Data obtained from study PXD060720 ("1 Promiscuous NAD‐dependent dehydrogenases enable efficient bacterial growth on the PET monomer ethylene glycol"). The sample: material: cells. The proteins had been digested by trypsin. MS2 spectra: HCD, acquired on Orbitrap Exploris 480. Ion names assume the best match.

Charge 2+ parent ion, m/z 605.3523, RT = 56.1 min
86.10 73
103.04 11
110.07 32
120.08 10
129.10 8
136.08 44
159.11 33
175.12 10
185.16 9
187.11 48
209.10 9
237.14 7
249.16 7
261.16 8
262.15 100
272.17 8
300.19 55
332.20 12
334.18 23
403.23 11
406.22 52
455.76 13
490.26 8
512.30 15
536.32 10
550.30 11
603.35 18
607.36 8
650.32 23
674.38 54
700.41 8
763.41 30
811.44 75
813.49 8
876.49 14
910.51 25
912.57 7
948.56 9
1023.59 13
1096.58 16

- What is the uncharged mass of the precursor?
  Result 1208.690 Da; calc: (m/z − 1.00728) × 2.

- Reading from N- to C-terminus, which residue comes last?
  The residue is arginine (R).

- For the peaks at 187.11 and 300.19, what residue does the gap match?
  The distance between the peaks is 113.08, which fits the residue mass of leucine or isoleucine (L/I), 113.08.

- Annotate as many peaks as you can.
  86.10 = imm L/I, 110.07 = imm H, 159.11 = a2, 175.12 = y1, 187.11 = b2, 209.10 = int(HA), 237.14 = int(VH), 262.15 = y2, 300.19 = b3, 406.22 = y7^2, 455.76 = y8^2, 490.26 = y4, 512.30 = y9^2, 536.32 = b5, 603.35 = y5, 607.36 = b6, 674.38 = y6, 811.44 = y7, 910.51 = y8, 948.56 = b9, 1023.59 = y9

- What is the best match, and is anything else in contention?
  SVLVHALLDSR
Estimated confidence: very strong, 99%

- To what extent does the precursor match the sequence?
  Computed m/z 605.3511, giving +1.9 ppm error.

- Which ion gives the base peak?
  m/z 262.15 is identified as y2, representing the last 2 residues (SR), charge 1+.

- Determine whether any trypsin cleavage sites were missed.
  Missed cleavages: none.